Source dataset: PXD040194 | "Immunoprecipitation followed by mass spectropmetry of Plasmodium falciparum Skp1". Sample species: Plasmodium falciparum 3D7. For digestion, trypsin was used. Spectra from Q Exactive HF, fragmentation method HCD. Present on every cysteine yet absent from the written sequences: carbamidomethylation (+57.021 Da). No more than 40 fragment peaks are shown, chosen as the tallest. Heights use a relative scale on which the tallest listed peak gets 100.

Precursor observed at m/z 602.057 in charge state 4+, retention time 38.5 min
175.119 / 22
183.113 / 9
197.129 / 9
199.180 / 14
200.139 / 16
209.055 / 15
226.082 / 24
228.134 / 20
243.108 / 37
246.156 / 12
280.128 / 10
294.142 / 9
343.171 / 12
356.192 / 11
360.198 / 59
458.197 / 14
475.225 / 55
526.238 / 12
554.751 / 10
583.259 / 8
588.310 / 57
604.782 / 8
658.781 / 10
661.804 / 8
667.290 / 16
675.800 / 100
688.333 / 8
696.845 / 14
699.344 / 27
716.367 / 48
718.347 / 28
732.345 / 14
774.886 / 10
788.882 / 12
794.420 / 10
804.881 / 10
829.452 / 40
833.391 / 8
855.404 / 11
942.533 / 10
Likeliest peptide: NQILNLTTDNANILLQIDNAR plus a calcium ion in place of two protons (+37.947 Da), site not determined
Confidence: 90%
Not ruled out: n/a
Species: Homo sapiens; Observed mass: 2404.199 Da
Matched peaks:
175.119 / 22 = y1
183.113 / 9 = ?
197.129 / 9 = ?
199.180 / 14 = ?
200.139 / 16 = int. LN-CO
209.055 / 15 = ?
226.082 / 24 = b2-NH3
228.134 / 20 = int. LN
243.108 / 37 = b2
246.156 / 12 = y2
280.128 / 10 = ?
294.142 / 9 = ?
343.171 / 12 = y3-NH3
356.192 / 11 = b3
360.198 / 59 = y3
458.197 / 14 = y4-NH3
475.225 / 55 = y4
526.238 / 12 = ?
554.751 / 10 = ?
583.259 / 8 = ?
588.310 / 57 = y5
604.782 / 8 = ?
658.781 / 10 = ?
661.804 / 8 = ?
667.290 / 16 = ?
675.800 / 100 = ?
688.333 / 8 = ?
696.845 / 14 = ?
699.344 / 27 = y6-NH3
716.367 / 48 = y6
718.347 / 28 = ?
732.345 / 14 = ?
774.886 / 10 = ?
788.882 / 12 = ?
794.420 / 10 = ?
804.881 / 10 = y14++
829.452 / 40 = y7
833.391 / 8 = ?
855.404 / 11 = y15++
942.533 / 10 = y8